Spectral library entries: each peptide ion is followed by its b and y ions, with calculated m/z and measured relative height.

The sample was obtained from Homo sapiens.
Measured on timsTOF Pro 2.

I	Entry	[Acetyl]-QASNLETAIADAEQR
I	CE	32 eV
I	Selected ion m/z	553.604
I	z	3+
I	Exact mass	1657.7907
303.178 263 y2
432.220 103 y3
503.257 537 y4
618.284 198 y5
685.315 217 b6
689.321 999 y6
744.868 99 y14++
786.363 183 b7
802.405 251 y7
857.400 215 b8
873.442 173 y8
974.490 183 y9

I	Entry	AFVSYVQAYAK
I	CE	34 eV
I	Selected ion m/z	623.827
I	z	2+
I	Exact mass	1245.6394
381.213 999 y3
405.213 133 b4
452.250 846 y4
580.309 856 y5
679.377 367 y6
795.404 566 b7
842.441 673 y7
929.473 214 y8
1028.541 749 y9
1100.541 953 b10

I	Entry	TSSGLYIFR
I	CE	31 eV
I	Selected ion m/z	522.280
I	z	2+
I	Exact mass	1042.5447
333.140 41 b4
435.271 336 y3
446.225 430 b5
598.335 999 y4
711.419 558 y5
768.440 482 y6
855.472 535 y7
942.504 41 y8

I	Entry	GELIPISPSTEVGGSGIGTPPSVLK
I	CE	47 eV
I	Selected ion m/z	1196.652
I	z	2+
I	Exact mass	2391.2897
260.197 999 y2
300.155 716 b3
413.239 447 b4
623.376 214 b6
640.403 70 y6
710.408 383 b7
1124.583 561 b11
1169.652 338 y13